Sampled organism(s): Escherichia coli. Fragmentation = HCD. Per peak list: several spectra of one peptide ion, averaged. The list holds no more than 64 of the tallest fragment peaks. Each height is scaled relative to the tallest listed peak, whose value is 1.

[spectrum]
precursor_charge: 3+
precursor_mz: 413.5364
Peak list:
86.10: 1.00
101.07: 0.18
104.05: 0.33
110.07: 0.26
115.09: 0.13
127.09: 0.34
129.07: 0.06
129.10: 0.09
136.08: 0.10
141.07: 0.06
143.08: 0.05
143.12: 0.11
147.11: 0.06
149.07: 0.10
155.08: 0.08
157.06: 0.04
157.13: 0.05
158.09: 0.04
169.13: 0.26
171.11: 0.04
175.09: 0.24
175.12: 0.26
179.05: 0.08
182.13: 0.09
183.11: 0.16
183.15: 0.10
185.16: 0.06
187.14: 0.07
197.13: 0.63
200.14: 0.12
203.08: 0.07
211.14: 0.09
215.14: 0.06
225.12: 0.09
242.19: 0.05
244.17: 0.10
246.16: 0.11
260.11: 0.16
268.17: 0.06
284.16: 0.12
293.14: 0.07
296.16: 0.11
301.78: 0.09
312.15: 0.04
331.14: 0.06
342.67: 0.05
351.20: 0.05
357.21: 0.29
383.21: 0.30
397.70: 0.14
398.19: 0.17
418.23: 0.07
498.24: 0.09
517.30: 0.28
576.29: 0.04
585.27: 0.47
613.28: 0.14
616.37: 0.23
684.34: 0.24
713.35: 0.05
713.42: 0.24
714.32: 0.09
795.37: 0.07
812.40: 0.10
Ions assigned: {"175.12": "y(1) +R", "246.16": "y(2) +A", "383.21": "y(3) +H", "498.24": "y(4) +D", "585.27": "y(5) +S", "293.14": "y(5)^2", "684.34": "y(6) +V", "342.67": "y(6)^2", "812.40": "y(7) +Q", "225.12": "b(2) +E[Glu->pyro-Glu]L", "296.16": "b(3) +A", "158.09": "y(1)-17", "795.37": "y(7)-17", "397.70": "y(7)-18^2", "398.19": "y(7)-17^2", "197.13": "a(2)", "268.17": "a(3)", "175.09": "int. AM-28", "203.08": "int. AM", "260.11": "int. MQ", "331.14": "int. AMQ", "86.10": "imm. L/I", "101.07": "imm. Q", "104.05": "imm. M", "110.07": "imm. H"}
Match: E[Glu->pyro-Glu]LAMQVSDHAR
Reliability: very strong, 99%
Close rivals: -
Modified residues: cyclisation to pyroglutamate on E1
Intensity explained: 55%
Backbone bonds with an ion: 9 of 10
From protein: ATP-dependent RNA helicase SrmB (srmB, P21507)
Position in protein: 87-97
Taxon: Escherichia coli
Residues whose order the peaks leave open: E1-L2